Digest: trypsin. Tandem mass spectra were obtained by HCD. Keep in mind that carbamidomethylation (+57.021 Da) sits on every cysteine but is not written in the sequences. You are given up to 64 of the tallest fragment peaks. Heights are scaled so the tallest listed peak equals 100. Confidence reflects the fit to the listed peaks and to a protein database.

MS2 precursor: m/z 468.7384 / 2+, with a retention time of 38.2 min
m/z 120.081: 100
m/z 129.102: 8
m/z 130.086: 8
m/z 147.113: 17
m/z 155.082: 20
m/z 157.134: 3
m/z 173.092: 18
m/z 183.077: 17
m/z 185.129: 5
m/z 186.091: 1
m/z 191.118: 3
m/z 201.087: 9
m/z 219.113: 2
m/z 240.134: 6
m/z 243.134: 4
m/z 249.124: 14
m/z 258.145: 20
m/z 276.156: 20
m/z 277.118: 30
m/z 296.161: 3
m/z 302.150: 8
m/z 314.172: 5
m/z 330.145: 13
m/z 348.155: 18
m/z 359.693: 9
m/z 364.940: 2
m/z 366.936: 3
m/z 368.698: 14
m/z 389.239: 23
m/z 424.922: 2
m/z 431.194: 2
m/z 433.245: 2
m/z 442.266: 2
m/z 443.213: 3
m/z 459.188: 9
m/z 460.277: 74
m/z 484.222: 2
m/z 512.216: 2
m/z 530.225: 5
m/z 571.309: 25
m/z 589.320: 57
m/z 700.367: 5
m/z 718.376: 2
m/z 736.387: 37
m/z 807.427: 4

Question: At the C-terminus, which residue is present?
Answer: The residue is lysine (K).

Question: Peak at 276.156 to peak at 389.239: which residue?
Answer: Taking the difference yields 113.083, in agreement with leucine or isoleucine (L/I), residue mass 113.084.

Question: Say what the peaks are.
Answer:
| m/z | ion |
|---|---|
| 147.11 | y1 +K |
| 276.16 | y2 +E |
| 389.24 | y3 +L |
| 460.28 | y4 +A |
| 589.32 | y5 +Q(+0.98) |
| 736.39 | y6 +F |
| 368.70 | y6++ |
| 807.43 | y7 +A |
| 201.09 | b2 +EA |
| 348.16 | b3 +F |
| 129.10 | y1-H2O |
| 130.09 | y1-NH3 |
| 258.15 | y2-H2O |
| 442.27 | y4-H2O |
| 571.31 | y5-H2O |
| 718.38 | y6-H2O |
| 359.69 | y6-H2O++ |
| 183.08 | b2-H2O |
| 330.15 | b3-H2O |
| 459.19 | b4-H2O |
| 530.23 | b5-H2O |
| 173.09 | a2 |
| 157.13 | internal AL-CO |
| 185.13 | internal AL |
| 191.12 | internal AF-CO |
| 219.11 | internal AF |
| 243.13 | internal LE |
| 249.12 | internal FQ(+0.98)-CO |
| 277.12 | internal FQ(+0.98) |
| 314.17 | internal Q(+0.98)AL |
| 443.21 | internal Q(+0.98)ALE |
| 120.08 | F immonium |

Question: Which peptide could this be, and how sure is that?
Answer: EAFQ(+0.98)ALEK, probability 0.99

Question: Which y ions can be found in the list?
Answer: y1, y2, y3, y4, y5, y6 and y7.